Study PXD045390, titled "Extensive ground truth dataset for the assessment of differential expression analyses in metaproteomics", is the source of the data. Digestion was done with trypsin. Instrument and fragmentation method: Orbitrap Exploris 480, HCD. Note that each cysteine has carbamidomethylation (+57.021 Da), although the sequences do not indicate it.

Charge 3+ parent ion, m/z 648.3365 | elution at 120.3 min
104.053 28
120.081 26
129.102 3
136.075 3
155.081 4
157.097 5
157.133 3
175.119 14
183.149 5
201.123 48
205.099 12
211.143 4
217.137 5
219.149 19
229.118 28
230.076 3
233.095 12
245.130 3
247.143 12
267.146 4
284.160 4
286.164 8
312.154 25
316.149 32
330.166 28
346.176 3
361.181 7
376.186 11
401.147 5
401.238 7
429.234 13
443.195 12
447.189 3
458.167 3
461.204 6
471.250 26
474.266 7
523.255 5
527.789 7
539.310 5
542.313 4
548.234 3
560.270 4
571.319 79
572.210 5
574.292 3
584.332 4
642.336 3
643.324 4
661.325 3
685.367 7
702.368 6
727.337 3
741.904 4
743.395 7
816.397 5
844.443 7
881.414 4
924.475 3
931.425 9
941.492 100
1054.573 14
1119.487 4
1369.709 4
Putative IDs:
1) DLTMLSDILPTGFHGAVR (prob. 0.99)
Elemental formula: C86H139N23O26S; Theoretical neutral mass: 1941.9982 Da; Bond coverage: 12 of 17; Neutral mass: 1941.988 Da; Order not shown by the fragments: D1-L2, G12-F13, H14-V17
Fragment assignments:
104.053 imm M
120.081 imm F
175.119 y1+
183.149 internal LP-CO
201.123 a2+
205.099 internal TM-CO
211.143 internal LP
217.137 internal ML-CO
229.118 b2+
233.095 internal TM
245.130 internal ML
312.154 b3-H2O+
316.149 internal LSD
330.166 b3+
346.176 internal LTM
429.234 internal LSDI
443.195 b4-H2O+
447.189 internal MLSD
461.204 b4+
471.250 y9++
527.789 y10++
539.310 y5+
574.292 b5+
584.332 y11++
642.336 precursor-H2O+++
661.325 b6+
685.367 y13++
741.904 y14++
743.395 y7+
844.443 y8+
924.475 y9-NH3+
941.492 y9+
1054.573 y10+
1369.709 y13+
Probably mixed in: FVEFFGPGMDNMPLADR, 3+, precursor 648.30. Ions: b2+ 247.143, y3+ 361.181, b3+ 376.186, y4+ 474.266, b4+ 523.255, y5+ 571.319, b6+ 727.337, y7+ 816.397, b8+ 881.414, y8+ 931.425, y10+ 1119.487